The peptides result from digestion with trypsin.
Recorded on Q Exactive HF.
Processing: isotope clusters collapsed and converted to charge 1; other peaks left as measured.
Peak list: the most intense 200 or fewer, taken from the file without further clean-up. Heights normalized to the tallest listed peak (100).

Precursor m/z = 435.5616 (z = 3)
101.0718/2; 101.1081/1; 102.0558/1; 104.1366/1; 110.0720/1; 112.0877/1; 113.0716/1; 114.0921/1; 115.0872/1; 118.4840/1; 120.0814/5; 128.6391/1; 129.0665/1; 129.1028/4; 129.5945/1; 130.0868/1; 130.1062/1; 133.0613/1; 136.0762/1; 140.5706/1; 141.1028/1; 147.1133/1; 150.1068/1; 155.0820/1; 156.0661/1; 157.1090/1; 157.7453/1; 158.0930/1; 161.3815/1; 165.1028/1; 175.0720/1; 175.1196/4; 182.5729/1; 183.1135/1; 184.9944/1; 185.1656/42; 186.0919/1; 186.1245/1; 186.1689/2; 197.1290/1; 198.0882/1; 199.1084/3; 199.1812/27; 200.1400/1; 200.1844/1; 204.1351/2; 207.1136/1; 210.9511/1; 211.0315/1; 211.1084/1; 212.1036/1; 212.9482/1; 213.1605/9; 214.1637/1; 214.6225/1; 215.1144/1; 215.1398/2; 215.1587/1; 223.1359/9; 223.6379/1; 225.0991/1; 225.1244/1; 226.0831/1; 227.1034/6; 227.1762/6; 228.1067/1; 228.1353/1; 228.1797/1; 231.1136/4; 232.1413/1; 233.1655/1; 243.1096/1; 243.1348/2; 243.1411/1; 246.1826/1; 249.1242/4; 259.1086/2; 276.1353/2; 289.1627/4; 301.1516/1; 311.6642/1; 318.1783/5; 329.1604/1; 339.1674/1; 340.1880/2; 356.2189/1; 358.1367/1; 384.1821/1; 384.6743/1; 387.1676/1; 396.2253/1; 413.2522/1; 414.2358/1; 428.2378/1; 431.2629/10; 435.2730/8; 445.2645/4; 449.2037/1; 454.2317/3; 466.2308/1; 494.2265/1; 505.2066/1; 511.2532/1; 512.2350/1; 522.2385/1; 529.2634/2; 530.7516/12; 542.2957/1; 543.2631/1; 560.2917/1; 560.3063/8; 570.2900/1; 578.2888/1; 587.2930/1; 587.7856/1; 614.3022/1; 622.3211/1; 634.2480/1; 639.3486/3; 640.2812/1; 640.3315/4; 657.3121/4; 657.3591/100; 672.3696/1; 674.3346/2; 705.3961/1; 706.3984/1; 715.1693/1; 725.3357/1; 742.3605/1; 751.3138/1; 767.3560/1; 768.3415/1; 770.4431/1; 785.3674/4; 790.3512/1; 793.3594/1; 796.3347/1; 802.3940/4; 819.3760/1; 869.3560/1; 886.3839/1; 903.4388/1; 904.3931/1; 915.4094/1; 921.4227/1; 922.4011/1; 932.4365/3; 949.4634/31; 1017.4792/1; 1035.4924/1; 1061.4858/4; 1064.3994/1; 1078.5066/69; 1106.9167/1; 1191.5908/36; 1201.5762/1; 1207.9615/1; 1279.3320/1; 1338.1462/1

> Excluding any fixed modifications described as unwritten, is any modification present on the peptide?
No, none.

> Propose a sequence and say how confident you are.
LLEFQNDRGGR (almost certain, 99%)

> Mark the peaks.
101.07 imm Q, 102.06 imm E, 112.09 imm R-NH3, 120.08 imm F, 157.11 y1-H2O, 158.09 y1-NH3, 175.12 y1, 199.18 a2, 200.18 a2 iso1, 214.62 y4-NH3(2+), 215.11 y2-NH3, 215.14 int. LE-CO, 223.14 y4(2+), 223.64 y4(2+) iso1, 225.12 int. LE-H2O, 227.18 b2, 228.18 b2 iso1, 232.14 y2, 243.11 int. QN, 243.13 int. LE, 276.14 int. FQ, 289.16 y3, 329.16 y6-NH3(2+), 356.22 b3, 358.14 int. QND, 428.24 y4-NH3, 445.26 y4, 466.23 y8-H2O(2+), 505.21 int. FQND, 530.75 y9-H2O(2+), 543.26 y5-NH3, 560.29 y5, 587.29 y10-H2O(2+), 587.79 y10-NH3(2+), 657.31 y6-NH3, 674.33 y6, 785.37 y7-NH3, 802.39 y7, 932.44 y8-NH3, 949.46 y8, 1061.49 y9-NH3, 1078.51 y9, 1191.59 y10

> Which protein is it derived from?
Ferritin light chain 1 (Ftl1, P29391), residues 66 to 76 (shared; other genes: 4).